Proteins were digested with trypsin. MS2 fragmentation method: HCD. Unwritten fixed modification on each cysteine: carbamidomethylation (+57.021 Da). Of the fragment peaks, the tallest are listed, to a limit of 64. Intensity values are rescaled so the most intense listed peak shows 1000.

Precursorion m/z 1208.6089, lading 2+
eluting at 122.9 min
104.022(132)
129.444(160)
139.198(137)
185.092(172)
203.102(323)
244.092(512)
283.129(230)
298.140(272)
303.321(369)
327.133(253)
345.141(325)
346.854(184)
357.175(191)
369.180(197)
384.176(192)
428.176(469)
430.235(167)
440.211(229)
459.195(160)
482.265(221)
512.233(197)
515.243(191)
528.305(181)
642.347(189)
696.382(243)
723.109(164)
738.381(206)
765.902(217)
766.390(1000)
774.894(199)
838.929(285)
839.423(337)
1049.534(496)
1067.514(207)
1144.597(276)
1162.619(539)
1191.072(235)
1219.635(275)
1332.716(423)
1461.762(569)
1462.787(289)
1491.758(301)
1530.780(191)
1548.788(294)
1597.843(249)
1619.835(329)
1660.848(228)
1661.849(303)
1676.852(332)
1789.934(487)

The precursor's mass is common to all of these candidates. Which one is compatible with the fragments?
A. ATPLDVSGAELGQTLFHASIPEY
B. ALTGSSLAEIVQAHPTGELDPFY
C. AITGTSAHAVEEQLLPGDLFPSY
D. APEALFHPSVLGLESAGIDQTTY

D, that is, APEALFHPSVLGLESAGIDQTTY.

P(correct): 0.99
Ion assignments: 185.092 = internal PS, 203.102 = internal TT, 244.092 = internal DQ, 283.129 = y2+, 298.140 = b3+, 345.141 = internal DQT, 357.175 = internal IDQ, 369.180 = b4+, 384.176 = y3+, 482.265 = b5+, 512.233 = y4+, 765.902 = b15-H2O++, 766.390 = b7+, 774.894 = b15++, 838.929 = b17++, 839.423 = b17++ 13C, 1049.534 = b10+, 1144.597 = b11-H2O+, 1162.619 = b11+, 1219.635 = b12+, 1332.716 = b13+, 1461.762 = b14+, 1530.780 = b15-H2O+, 1548.788 = b15+, 1619.835 = b16+, 1676.852 = b17+, 1789.934 = b18+